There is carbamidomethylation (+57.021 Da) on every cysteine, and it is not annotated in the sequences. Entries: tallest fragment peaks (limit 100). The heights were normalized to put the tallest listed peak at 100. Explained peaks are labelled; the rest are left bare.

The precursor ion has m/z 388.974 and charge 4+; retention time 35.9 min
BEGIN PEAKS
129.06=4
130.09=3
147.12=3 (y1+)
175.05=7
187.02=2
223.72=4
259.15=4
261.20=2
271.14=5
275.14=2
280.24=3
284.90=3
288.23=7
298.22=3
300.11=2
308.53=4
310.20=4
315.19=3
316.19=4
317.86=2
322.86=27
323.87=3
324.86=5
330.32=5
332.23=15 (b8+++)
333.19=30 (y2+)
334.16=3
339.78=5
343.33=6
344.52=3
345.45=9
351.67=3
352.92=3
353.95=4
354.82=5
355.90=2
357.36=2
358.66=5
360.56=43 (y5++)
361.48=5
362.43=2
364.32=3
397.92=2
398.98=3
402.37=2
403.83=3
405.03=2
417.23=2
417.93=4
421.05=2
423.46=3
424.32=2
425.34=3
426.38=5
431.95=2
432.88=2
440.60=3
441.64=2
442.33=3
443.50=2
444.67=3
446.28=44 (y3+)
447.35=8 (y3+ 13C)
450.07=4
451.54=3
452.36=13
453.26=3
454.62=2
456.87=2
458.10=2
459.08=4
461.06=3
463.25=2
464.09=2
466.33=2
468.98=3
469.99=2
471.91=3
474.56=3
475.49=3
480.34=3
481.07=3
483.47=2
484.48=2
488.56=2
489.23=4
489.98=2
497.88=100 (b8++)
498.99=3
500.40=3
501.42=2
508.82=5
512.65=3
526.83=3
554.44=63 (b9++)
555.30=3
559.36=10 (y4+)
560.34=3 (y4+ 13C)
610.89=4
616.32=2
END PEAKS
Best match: RKLIHEGCLLWK (very high)
Mods: only the fixed ones
Monoisotopic mass: 1551.8708 Da
Intensity explained: 50%
Bonds covered: 5 of 11
Source protein: Rho guanine nucleotide exchange factor 2 (Arhgef2, Q60875)
Observed mass: 1551.867 Da
Order taken from the database: R1-G7

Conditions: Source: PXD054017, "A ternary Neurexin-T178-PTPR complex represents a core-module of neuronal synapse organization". The study's record names Mus musculus and Rattus norvegicus. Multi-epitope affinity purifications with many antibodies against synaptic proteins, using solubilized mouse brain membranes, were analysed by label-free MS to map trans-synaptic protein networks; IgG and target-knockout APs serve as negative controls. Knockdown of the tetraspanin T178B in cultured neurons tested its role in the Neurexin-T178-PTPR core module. Digestion enzyme: trypsin. Fragmentation: CID. Fragment m/z values are accurate only to about 0.5.